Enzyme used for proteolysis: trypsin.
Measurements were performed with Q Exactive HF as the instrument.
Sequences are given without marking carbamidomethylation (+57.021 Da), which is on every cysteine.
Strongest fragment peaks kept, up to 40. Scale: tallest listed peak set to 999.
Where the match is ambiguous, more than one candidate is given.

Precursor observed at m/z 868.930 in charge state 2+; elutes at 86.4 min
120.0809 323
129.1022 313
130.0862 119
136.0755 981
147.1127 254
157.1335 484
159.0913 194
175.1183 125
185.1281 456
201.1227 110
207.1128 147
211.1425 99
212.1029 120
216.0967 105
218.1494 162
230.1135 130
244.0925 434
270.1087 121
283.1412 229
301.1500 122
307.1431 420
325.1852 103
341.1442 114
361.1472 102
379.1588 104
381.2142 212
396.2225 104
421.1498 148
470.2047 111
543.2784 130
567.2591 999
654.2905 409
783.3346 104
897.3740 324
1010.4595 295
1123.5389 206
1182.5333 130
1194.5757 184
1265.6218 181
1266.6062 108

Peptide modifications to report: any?
No reportable modification.

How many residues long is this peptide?
Length: 16 residues.

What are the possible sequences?
#1 ALESAAALLNESPYCK: 0.99

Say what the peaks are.
y4 567.2591
immonium Y 136.0755
a2 157.1335
b2 185.1281
int. NE 244.0925
y2 307.1431
y5 654.2905
y7 897.3740
y1-H2O 129.1022
y8 1010.4595
y1 147.1127
y9 1123.5389
y10 1194.5757
y11 1265.6218
int. SAA 230.1135
b6 543.2784
int. SAAA 301.1500
int. SAA-H2O 212.1029
y1-NH3 130.0862
y3 470.2047
int. NE-CO 216.0967
y6 783.3346

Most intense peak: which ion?
m/z 567.2591 is y4: the last 4 residues (PYCK), charge 1+.

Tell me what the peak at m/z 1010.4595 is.
The ion observed at m/z 1010.4595 is y8. It represents the last 8 residues (LNESPYCK), charge 1+.

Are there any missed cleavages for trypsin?
It has none.

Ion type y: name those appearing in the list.
y1, y2, y3, y4, y5, y6, y7, y8, y9, y10 and y11.